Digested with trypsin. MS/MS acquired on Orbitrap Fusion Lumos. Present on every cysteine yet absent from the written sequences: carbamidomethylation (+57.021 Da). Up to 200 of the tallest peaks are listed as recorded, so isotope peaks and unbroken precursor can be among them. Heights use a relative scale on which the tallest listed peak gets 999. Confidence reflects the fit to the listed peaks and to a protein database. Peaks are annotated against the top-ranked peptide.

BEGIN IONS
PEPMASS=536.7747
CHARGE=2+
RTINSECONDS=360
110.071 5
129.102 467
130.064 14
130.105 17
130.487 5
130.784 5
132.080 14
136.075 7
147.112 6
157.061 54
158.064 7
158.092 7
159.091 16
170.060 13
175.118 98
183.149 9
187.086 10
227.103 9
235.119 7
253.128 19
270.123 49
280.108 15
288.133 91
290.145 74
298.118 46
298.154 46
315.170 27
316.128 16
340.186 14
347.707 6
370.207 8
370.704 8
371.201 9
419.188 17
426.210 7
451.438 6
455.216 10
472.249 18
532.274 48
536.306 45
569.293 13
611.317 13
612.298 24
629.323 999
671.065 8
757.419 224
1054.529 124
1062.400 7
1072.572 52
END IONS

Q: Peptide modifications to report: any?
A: No, there is none to report.

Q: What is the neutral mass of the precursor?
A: With 1.00728 as the proton mass, (m/z − 1.00728) × 2 = 1071.535 Da.

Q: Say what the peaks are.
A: 175.118 (y1 +R), 290.145 (y2 +D), 419.188 (y3 +E), 532.274 (y4 +L), 629.323 (y5 +P), 757.419 (y6 +K), 472.249 (y7(2+) +W), 316.128 (b2 +EW), 158.092 (y1-NH3), 611.317 (y5-H2O), 612.298 (y5-NH3), 370.207 (y6-H2O(2+)), 298.118 (b2-H2O), 426.210 (b3-H2O), 288.133 (a2), 340.186 (int PLE), 159.091 (imm(W))

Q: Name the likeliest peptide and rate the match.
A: EWKPLEDR
Probability correct: 0.99
Other possibilities: n/a

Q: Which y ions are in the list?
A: y1, y2, y3, y4, y5, y6 and y7.

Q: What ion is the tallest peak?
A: m/z 629.323 corresponds to y5, i.e. the last 5 residues (PLEDR), charge 1+.

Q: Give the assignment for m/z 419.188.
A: Peak at m/z 419.188, assigned y3: the last 3 residues (EDR), charge 1+.